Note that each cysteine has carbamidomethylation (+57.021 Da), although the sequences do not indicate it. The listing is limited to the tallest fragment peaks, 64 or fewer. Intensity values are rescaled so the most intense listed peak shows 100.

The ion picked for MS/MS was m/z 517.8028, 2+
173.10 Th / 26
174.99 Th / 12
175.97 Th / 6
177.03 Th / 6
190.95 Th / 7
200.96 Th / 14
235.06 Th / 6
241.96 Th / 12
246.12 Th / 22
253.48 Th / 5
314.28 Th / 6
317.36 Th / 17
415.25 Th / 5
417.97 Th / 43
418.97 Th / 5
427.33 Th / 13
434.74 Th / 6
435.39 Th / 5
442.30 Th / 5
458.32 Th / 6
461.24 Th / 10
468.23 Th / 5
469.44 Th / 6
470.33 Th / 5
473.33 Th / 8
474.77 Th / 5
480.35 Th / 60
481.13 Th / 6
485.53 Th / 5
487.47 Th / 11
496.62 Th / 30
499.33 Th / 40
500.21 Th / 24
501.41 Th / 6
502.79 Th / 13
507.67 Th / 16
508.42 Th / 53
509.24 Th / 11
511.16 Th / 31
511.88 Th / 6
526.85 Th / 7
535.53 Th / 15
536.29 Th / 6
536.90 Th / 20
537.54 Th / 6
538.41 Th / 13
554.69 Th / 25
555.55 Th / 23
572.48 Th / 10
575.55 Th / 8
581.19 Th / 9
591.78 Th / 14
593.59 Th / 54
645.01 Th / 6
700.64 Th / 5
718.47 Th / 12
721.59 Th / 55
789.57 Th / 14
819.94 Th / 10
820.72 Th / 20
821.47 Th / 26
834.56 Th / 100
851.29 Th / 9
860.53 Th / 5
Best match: TVLQLYAAR
Certainty: 99%
Lower-ranked matches: n/a
Modifications: none; Molecular formula: C47H79N13O13; Monoisotopic mass: 1033.5920 Da; Intensity explained: 48%; Bond coverage: 7 of 8; Protein's organism: Rhizobium johnstonii; Precursor neutral mass: 1033.591 Da
Labelled peaks:
y1 +R: 174.99
y2 +A: 246.12
y3 +A: 317.36
y4 +Y: 480.35
y5 +L: 593.59
y6 +Q: 721.59
y7 +L: 834.56
y7²⁺: 417.97
b3 +TVL: 314.28
b4 +Q: 442.30
b6 +LY: 718.47
b7 +A: 789.57
b8 +A: 860.53
b5-NH3: 538.41
b6-H2O: 700.64
a2: 173.10
precursor-H2O²⁺: 508.42

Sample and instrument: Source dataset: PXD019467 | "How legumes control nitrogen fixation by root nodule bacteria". The biological source of the sample is Rhizobium johnstonii 3841. Experimental condition: strain: 3841; material: bacterial cells (nodule bacteroids mixed with free-living cells); mix: unlabelled pea nodule bacteroids vs 15N-labelled free-living cells (AMS with succinate). Digestion: trypsin. Instrument: LTQ Orbitrap (fragmentation by CID). Low-resolution MS/MS; allow 0.5 m/z on fragment masses.